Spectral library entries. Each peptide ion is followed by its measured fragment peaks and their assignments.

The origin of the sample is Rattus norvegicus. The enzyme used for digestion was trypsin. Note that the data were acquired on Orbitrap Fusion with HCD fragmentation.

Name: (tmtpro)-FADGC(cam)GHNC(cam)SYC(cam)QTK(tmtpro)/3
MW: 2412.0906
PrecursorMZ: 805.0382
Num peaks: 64
167.093 16
173.497 17
173.501 60
230.170 80
232.177 14
233.180 20
252.109 15
305.214 59 whole tag
376.288 34
392.247 16
404.283 88
424.288 29 a1
433.273 14
434.257 15
451.320 100 y1
452.283 49 b1
475.801 29
511.246 72
517.366 45
525.243 45 b7++
548.373 88
552.367 55 y2
559.754 20
568.265 22
582.265 51 b8++
635.404 23
636.509 13
638.347 83 b3
645.426 17
648.281 23
660.290 13
662.279 15 b9++
663.401 14 y3-NH3
680.426 31 y3
690.420 13
695.369 18 b4
696.790 17 b10-H2O++
697.289 25 b10-NH3++
706.298 13
722.436 44
741.425 75
772.931 12
773.434 38
773.938 50
827.403 17
837.461 19
840.456 31 y4
888.507 24
912.419 66 b6
1003.521 17 y5
1045.543 13
1062.573 28
1076.550 12
1090.548 14 y6
1091.552 15 y6 M+1
1250.576 13 y7
1327.342 12
1384.732 13
1448.810 19
1449.801 34
1453.815 25
1454.818 34
1481.928 12
1759.454 12
Certainty: 99%

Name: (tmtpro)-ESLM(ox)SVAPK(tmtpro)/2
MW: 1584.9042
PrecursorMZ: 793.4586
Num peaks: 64
173.499 5
230.170 14
232.177 3
233.180 8
276.216 2
305.214 12 whole tag
319.210 2
348.256 8
387.236 2
388.288 5
394.254 2 y5-H2O++
406.262 6 a1
434.257 25 b1
451.283 2
451.319 19 y1
486.241 2
486.742 3
493.294 6 a2
509.244 2
509.745 2
521.288 14 b2
547.371 2
548.372 100 y2
601.399 2 y3-H2O
606.378 9 a3
616.362 3 b3-H2O
619.409 35 y3
634.372 16 b3
717.410 9 b4-CH4SO
718.478 6 y4
726.420 3
752.455 3
761.460 64 prec-CH4SO++
776.446 2
781.408 6 b4
785.947 3
786.430 5
804.441 13 b5-CH4SO
805.510 8 y5
813.478 2
850.428 3 b5-H2O
857.506 2
868.440 9 b5
875.514 6
885.500 9
888.546 7 y6-CH4SO
903.510 16 b6-CH4SO
919.551 2
939.513 4 a6
949.497 5 b6-H2O
967.508 10 b6
974.547 27 b7-CH4SO
1038.545 13 b7
1088.662 3 y8-CH4SO
1360.776 5
1361.776 10
1364.786 5
1365.789 7
1366.792 9
1424.771 2
1425.771 2
1426.774 3
1428.784 2
1430.790 4
Certainty: 99%